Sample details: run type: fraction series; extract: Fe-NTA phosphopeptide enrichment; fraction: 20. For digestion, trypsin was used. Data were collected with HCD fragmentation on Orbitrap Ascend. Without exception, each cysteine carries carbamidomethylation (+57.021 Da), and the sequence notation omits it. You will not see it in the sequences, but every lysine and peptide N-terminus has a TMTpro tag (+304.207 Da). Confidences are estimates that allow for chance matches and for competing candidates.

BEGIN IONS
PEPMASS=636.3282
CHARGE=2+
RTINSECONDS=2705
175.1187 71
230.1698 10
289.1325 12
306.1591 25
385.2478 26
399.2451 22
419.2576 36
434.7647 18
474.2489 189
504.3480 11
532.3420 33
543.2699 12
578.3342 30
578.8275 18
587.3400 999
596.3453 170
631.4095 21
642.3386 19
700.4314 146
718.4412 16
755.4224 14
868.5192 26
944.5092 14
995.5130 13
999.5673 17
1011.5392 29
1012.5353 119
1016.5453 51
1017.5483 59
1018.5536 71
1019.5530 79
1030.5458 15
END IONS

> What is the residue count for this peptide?
Residue count: 8.

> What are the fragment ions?
175.12 y1, 289.13 y2-NH3, 306.16 y2, 419.26 b1, 474.25 y4, 504.35 a2, 532.34 b2, 543.27 y5-H3PO4, 587.34 precursor-H3PO4++, 631.41 b3, 642.34 y6-H3PO4, 700.43 b4-H3PO4, 755.42 y7-H3PO4, 868.52 b6-H3PO4, 999.57 b7-H3PO4

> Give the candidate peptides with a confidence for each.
{"NLVS[Phospho]PAMR": "99%"}

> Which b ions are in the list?
b1, b2 and b3.